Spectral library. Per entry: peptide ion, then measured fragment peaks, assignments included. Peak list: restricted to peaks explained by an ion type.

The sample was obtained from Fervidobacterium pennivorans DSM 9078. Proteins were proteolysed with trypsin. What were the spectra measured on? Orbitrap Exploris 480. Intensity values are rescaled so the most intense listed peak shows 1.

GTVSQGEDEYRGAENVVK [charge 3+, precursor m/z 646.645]
m/z 129.102: 0.35 [y1-18]
m/z 130.086: 0.21 [y1-17]
m/z 131.081: 0.22 [a2]
m/z 141.066: 0.14 [b2-18]
m/z 147.113: 0.46 [y1]
m/z 159.076: 0.28 [b2]
m/z 173.128: 0.10 [y3(2+)]
m/z 187.107: 0.11 [internal VS]
m/z 214.118: 0.07 [internal NV]
m/z 216.098: 0.18 [internal SQ]
m/z 240.134: 0.53 [b3-18]
m/z 246.181: 0.31 [y2]
m/z 345.177: 0.08 [b4]
m/z 459.292: 0.07 [y4]
m/z 518.284: 0.08 [y9(2+)]
m/z 582.805: 0.10 [y10(2+)]
m/z 640.319: 0.09 [y11(2+)]
m/z 733.349: 0.67 [y13(2+)]
m/z 788.367: 0.08 [y14-18(2+)]
m/z 788.865: 0.26 [y14-17(2+)]
m/z 797.379: 0.23 [y14(2+)]
m/z 832.386: 0.11 [y15-17(2+)]
m/z 840.895: 1.00 [y15(2+)]
m/z 890.430: 0.18 [y16(2+)]
Certainty: almost certain, 99%

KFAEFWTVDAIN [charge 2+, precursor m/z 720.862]
m/z 120.081: 0.24 [imm. F]
m/z 133.061: 1.00 [y1]
m/z 157.133: 0.06 [internal AI-28]
m/z 159.092: 0.15 [imm. W]
m/z 173.128: 0.05 [internal TV-28]
m/z 185.128: 0.06 [internal AI]
m/z 187.070: 0.07 [internal DA]
m/z 201.123: 0.08 [internal TV]
m/z 215.102: 0.07 [internal VD]
m/z 219.113: 0.05 [internal FA]
m/z 229.117: 0.07 [y2-17]
m/z 246.145: 0.23 [y2]
m/z 286.140: 0.07 [internal VDA]
m/z 300.155: 0.08 [y3-17]
m/z 316.150: 0.14 [internal TVD]
m/z 334.152: 0.06 [internal FW]
m/z 348.155: 0.07 [internal FAE]
m/z 387.186: 0.09 [internal TVDA]
m/z 476.249: 0.10 [b4]
m/z 502.229: 0.07 [internal WTVD]
m/z 623.318: 0.13 [b5]
m/z 809.393: 0.25 [b6]
m/z 892.434: 0.14 [b7-18]
m/z 910.432: 0.21 [b7]
m/z 1009.503: 0.11 [b8]
m/z 1124.542: 0.34 [b9]
m/z 1167.580: 0.06 [a10]
m/z 1177.565: 0.08 [b10-18]
m/z 1178.565: 0.08 [b10-17]
m/z 1195.575: 0.39 [b10]
Certainty: almost certain, 99%

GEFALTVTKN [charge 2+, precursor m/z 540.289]
m/z 120.081: 1.00 [imm. F]
m/z 133.061: 0.13 [y1]
m/z 159.077: 0.27 [a2]
m/z 187.071: 0.32 [b2]
m/z 261.156: 0.21 [y2]
m/z 334.139: 0.23 [b3]
m/z 362.203: 0.21 [y3]
m/z 461.269: 0.09 [y4]
m/z 562.319: 0.20 [y5]
m/z 675.404: 0.16 [y6]
m/z 746.439: 0.14 [y7]
Certainty: almost certain, 99%